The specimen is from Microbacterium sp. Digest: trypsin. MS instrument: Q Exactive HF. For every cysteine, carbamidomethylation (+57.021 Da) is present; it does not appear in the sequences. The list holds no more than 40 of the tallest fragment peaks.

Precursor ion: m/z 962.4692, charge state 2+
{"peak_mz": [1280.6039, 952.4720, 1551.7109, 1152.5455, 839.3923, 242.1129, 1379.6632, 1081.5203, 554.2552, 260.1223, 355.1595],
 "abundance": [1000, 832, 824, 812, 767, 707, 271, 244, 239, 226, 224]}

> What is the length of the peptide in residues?
It has 18 residues.

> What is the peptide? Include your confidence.
  TASIGDVQAEIGIDDYTR [0.99]

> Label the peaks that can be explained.
- 242.1129: b3-H2O
- 260.1223: b3
- 554.2552: y4
- 839.3923: y7
- 952.4720: y8
- 1081.5203: y9
- 1152.5455: y10
- 1280.6039: y11
- 1379.6632: y12
- 1551.7109: y14

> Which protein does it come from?
3-isopropylmalate dehydratase small subunit (leuD, A0ACD4B1Q0, Microbacterium maritypicum), residues 143 to 160.

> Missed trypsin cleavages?
No site was missed.

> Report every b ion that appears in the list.
b3.